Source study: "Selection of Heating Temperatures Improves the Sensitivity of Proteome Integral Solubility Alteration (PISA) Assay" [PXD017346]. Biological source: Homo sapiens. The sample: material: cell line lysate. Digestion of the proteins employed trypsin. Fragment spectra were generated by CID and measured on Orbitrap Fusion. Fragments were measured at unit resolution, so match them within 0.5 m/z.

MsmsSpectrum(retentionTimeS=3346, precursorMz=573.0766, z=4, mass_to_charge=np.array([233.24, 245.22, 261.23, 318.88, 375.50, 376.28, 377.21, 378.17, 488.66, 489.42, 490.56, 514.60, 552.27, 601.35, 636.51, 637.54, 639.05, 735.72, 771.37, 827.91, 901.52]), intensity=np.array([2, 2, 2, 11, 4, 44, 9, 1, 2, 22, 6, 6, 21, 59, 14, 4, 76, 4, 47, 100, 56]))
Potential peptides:
1) [TMT6plex]-FDLSQNHPLGMAIFLK[TMT6plex] 0.90
Precursor mass error: +0.7 ppm; Cleavages seen: 4 of 15; Residues whose order the peaks leave open: F1-A12
Fragment annotation: 245.22 = y2++; 318.88 = y3++; 375.50 = y4++; 376.28 = y1+; 489.42 = y2+; 490.56 = y2+ M+1; 636.51 = y3+; 637.54 = y3+ M+1; 771.37 = b12++; 827.91 = b13++